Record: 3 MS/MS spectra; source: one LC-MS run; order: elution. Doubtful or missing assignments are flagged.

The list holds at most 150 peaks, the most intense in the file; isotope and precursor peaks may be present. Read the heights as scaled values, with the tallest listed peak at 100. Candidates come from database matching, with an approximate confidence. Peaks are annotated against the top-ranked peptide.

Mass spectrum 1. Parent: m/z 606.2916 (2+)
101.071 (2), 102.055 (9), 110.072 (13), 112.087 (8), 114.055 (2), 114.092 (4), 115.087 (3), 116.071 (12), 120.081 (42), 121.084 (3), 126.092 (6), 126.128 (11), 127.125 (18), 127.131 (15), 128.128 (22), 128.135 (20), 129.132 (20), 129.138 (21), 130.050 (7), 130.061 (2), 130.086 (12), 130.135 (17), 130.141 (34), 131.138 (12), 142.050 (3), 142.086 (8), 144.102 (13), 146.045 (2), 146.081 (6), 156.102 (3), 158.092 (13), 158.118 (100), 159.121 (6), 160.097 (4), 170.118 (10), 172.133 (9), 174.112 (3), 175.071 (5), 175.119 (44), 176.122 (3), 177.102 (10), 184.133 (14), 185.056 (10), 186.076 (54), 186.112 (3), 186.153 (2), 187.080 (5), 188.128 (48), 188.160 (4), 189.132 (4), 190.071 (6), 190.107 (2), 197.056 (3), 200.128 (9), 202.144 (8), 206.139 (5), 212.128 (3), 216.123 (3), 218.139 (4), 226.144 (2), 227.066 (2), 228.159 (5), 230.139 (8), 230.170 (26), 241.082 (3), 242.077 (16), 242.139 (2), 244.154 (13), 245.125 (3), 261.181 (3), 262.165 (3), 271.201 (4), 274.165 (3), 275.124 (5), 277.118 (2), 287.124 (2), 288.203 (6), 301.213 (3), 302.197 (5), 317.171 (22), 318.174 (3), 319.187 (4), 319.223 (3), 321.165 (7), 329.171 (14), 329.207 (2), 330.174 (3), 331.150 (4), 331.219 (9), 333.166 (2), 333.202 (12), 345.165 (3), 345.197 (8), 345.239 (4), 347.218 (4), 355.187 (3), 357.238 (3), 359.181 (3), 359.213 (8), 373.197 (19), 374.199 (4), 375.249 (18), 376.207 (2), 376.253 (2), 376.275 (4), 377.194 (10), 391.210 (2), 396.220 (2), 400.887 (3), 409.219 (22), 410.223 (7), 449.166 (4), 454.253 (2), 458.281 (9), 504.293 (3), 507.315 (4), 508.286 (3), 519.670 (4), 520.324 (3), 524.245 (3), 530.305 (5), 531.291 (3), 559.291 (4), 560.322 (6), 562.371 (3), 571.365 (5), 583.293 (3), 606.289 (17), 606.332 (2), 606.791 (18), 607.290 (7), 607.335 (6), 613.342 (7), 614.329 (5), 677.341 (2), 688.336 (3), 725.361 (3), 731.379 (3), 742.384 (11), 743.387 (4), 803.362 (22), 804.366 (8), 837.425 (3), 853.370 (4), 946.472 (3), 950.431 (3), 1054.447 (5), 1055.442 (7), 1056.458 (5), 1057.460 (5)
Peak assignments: 175.12 -> y_1 +R | 409.22 -> y_3 +FS | 524.25 -> y_4 +D | 853.37 -> y_7 +E[Methyl]GE | 359.21 -> b_1 +[TMT6plex]-E | 559.29 -> b_3 +E[Methyl]G | 688.34 -> b_4 +E | 803.36 -> b_5 +D | 950.43 -> b_6 +F | 158.09 -> y_1-NH3 | 245.13 -> y_2-NH3 | 391.21 -> y_3-H2O | 331.22 -> a_1 | 606.29 -> parent 2+ | 102.06 -> imm(E) | 112.09 -> imm(R-NH3) | 120.08 -> imm(F) | 230.17 -> whole tag | 126.13 -> reporter | 127.13 -> reporter | 127.13 -> reporter | 128.13 -> reporter | 128.14 -> reporter | 129.13 -> reporter | 129.14 -> reporter | 130.14 -> reporter | 130.14 -> reporter | 131.14 -> reporter | 121.08 -> imm(F) iso1 | 176.12 -> y_1 iso1 | 410.22 -> y_3 iso1 | 606.79 -> parent 2+ iso1 | 607.29 -> parent 2+ iso2 | 804.37 -> b_5 iso1
Candidate sequences:
#1 [TMT6plex]-EE[Methyl]GEDFSR (0.80)
#2 [TMT6plex]-EEGE[Methyl]DFSR (0.05)
#3 anything else (0.15)
These differ only in where the modification sits.

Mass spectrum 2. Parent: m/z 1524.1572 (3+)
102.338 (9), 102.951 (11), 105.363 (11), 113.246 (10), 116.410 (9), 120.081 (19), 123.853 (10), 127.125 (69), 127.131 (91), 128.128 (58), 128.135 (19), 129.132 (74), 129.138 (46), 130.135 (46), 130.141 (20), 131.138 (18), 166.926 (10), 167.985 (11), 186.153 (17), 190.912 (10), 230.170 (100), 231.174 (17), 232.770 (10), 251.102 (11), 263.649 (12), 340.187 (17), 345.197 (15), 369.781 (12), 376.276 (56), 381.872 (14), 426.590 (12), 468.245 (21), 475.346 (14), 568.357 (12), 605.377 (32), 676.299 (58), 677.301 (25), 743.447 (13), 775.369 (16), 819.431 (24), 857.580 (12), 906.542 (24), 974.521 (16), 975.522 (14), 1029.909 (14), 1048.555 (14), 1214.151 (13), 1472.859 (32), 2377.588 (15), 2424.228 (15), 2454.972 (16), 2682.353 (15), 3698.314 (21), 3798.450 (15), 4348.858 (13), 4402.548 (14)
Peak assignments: 376.28 -> y_1 +K[TMT6plex] | 605.38 -> y_3 +TQ | 906.54 -> y_6 +STL | 1472.86 -> y_11 | 345.20 -> b_1 +[TMT6plex]-D | 676.30 -> b_4 +SED | 775.37 -> b_5 +V | 819.43 -> b_10 2+ | 1048.56 -> b_14 2+ | 1214.15 -> b_17 2+ +IFA | 340.19 -> internal PLE | 468.25 -> internal PLEQ | 120.08 -> imm(F) | 230.17 -> whole tag | 127.13 -> reporter | 127.13 -> reporter | 128.13 -> reporter | 128.14 -> reporter | 129.13 -> reporter | 129.14 -> reporter | 130.14 -> reporter | 130.14 -> reporter | 131.14 -> reporter | 231.17 -> whole tag iso1 | 677.30 -> b_4 iso1
Candidate sequences:
#1 [TMT6plex]-DSEDVYNLK[TMT6plex]N[Deamidated]PTLFIFAENDTVIPLEQVSTLTQK[TMT6plex] (0.45)
#2 [TMT6plex]-DSEDVYN[Deamidated]LK[TMT6plex]NPTLFIFAENDTVIPLEQVSTLTQK[TMT6plex] (0.35)
#3 anything else (0.20)
These differ only in where the modification sits.

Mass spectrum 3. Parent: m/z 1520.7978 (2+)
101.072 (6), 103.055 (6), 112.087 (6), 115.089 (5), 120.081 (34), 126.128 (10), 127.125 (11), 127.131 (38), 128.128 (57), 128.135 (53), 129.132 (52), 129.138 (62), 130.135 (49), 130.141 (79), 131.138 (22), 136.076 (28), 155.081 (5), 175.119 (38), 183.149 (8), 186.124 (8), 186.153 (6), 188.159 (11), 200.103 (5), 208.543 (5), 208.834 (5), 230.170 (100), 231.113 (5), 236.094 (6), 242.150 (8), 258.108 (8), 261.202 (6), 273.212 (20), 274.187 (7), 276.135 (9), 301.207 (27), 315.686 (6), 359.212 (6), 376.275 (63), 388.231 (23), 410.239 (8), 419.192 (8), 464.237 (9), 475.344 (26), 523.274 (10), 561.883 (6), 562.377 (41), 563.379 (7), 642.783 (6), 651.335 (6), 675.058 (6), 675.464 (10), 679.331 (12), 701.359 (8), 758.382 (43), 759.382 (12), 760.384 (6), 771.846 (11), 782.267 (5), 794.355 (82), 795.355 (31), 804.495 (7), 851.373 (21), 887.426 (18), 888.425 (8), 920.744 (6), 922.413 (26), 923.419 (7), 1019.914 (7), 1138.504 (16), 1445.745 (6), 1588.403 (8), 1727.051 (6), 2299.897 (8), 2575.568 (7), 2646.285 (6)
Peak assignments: 376.28 -> y_1 +K[TMT6plex] | 475.34 -> y_2 +V | 562.38 -> y_3 +S | 675.46 -> y_4 +L | 804.50 -> y_5 +E | 301.21 -> b_1 +[TMT6plex]-A | 464.24 -> b_2 +M[Dioxidation] | 679.33 -> b_4 +SQ | 794.36 -> b_5 +D | 851.37 -> b_6 +G | 922.41 -> b_7 +A | 273.21 -> a_1 | 523.27 -> a_3 | 651.34 -> a_4 | 242.15 -> internal LQ | 258.11 -> internal QE | 276.14 -> internal QF | 101.07 -> imm(Q) | 120.08 -> imm(F) | 230.17 -> whole tag | 126.13 -> reporter | 127.13 -> reporter | 127.13 -> reporter | 128.13 -> reporter | 128.14 -> reporter | 129.13 -> reporter | 129.14 -> reporter | 130.14 -> reporter | 130.14 -> reporter | 131.14 -> reporter | 563.38 -> y_3 iso1 | 795.36 -> b_5 iso1 | 923.42 -> b_7 iso1
Candidate sequences:
#1 [TMT6plex]-AM[Dioxidation]SQDGASQFQEVILQELELSVK[TMT6plex] (0.90)
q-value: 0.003

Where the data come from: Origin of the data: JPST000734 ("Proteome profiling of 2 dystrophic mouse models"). Biological source: Mus musculus. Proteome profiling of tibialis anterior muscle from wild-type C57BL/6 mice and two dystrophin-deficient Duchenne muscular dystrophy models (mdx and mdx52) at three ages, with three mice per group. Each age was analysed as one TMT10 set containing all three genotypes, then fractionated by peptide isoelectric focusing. The sample: strain: C57BL/6 background; material: tibialis anterior muscle; health: mixed: healthy and Duchenne muscular dystrophy models; time: 16 weeks of age; multiplexed genotypes: wild type, mdx, mdx52 (3 mice each); fraction: IEF fraction 17. Digestion was done with trypsin. Instrument: Q Exactive; fragmentation: HCD.